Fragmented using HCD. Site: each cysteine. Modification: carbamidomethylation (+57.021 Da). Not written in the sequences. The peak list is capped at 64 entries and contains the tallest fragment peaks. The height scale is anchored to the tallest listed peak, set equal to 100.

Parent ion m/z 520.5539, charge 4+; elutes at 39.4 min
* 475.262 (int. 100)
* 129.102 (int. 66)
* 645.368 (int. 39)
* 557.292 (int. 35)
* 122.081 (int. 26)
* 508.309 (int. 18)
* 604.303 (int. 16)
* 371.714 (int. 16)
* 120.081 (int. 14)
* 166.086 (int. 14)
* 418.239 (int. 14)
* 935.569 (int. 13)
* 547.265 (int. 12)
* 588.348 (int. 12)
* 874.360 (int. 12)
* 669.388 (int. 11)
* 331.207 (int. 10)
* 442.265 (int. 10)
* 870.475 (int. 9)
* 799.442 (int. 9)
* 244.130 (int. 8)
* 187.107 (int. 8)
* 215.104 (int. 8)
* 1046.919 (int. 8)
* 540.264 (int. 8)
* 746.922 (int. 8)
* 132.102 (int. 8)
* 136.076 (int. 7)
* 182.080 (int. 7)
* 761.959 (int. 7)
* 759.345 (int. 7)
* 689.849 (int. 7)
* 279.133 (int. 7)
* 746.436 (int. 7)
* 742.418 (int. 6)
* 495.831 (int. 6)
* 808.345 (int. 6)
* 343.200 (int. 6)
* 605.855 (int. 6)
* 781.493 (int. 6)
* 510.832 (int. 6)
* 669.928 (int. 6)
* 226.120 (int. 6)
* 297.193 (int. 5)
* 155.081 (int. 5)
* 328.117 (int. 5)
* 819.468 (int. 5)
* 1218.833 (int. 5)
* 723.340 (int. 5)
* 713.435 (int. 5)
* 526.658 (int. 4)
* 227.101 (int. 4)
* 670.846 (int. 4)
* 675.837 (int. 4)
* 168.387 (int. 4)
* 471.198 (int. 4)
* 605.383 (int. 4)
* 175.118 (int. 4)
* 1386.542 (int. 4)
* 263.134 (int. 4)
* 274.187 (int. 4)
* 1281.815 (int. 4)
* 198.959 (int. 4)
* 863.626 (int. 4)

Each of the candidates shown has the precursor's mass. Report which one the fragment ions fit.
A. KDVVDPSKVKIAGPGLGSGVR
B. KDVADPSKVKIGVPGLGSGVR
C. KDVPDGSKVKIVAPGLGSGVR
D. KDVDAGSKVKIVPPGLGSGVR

Answer A: KDVVDPSKVKIAGPGLGSGVR.

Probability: 99%
Peak assignments: 175.118 y1 +R, 274.187 y2 +V, 331.207 y3 +G, 418.239 y4 +S, 475.262 y5 +G, 588.348 y6 +L, 645.368 y7 +G, 742.418 y8 +P, 371.714 y8^2+, 799.442 y9 +G, 870.475 y10 +A, 713.435 y15^2+, 761.959 y16^2+ +P, 508.309 y16^3+, 819.468 y17^2+ +D, 244.130 b2 +KD, 343.200 b3 +V, 442.265 b4 +V, 557.292 b5 +D, 669.388 b13^2+, 746.436 b15^2+ +PG, 226.120 b2-H2O, 227.101 b2-NH3, 540.264 b5-NH3, 155.081 int. GP, 187.107 int. DV-CO, 215.104 int. DV